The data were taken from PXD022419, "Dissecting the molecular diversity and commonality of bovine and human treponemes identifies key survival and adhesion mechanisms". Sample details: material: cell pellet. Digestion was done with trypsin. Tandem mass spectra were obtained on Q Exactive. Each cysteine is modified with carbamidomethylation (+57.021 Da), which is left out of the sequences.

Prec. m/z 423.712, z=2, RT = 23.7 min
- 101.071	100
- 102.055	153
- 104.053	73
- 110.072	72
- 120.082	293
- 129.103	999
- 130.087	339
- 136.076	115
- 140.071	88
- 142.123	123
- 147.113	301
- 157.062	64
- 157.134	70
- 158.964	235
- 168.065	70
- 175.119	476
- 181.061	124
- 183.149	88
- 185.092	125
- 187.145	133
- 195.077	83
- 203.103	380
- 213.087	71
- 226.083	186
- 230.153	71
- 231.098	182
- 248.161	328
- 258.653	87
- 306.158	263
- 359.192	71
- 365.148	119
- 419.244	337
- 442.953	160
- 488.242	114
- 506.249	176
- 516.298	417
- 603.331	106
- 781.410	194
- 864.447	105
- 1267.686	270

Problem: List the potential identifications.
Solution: ENSPIMR 99%

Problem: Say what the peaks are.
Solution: 102.06 a1, 104.05 immonium M, 175.12 y1, 226.08 b2-H2O, 258.65 y4^2, 306.16 y2, 359.19 y6^2, 419.24 y3, 516.30 y4, 603.33 y5

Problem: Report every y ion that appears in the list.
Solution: y1, y2, y3, y4, y5 and y6.

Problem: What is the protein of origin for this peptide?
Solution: diguanylate cyclase (FUT82_03090, A0AAE6M832, Treponema phagedenis), residues 150 to 156; it is shared, with other genes numbering 1.

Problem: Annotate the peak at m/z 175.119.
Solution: m/z 175.119 = y1; the last residue (R), charge 1+.